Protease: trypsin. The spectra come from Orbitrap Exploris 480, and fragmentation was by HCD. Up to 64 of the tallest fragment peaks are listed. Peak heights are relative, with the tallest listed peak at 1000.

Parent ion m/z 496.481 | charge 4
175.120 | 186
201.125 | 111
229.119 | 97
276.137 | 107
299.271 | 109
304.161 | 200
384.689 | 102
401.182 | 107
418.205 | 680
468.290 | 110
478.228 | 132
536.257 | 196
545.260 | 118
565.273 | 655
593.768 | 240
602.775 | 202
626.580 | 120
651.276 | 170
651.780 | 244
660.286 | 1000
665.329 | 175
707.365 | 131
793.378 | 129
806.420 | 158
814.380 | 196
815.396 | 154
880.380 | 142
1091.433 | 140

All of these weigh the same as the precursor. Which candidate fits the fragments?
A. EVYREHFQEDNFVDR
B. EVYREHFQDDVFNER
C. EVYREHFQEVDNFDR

B, which is EVYREHFQDDVFNER.

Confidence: near certain
Peak annotations: 175.120 [y1]; 304.161 [y2]; 418.205 [y3]; 565.273 [y4]; 229.119 [b2]; 814.380 [b6]; 545.260 [b8++]; 602.775 [b9++]; 660.286 [b10++]; 401.182 [y3-NH3]; 536.257 [b8-H2O++]; 593.768 [b9-H2O++]; 651.276 [b10-H2O++]; 651.780 [b10-NH3++]; 201.125 [a2]; 276.137 [internal FQ]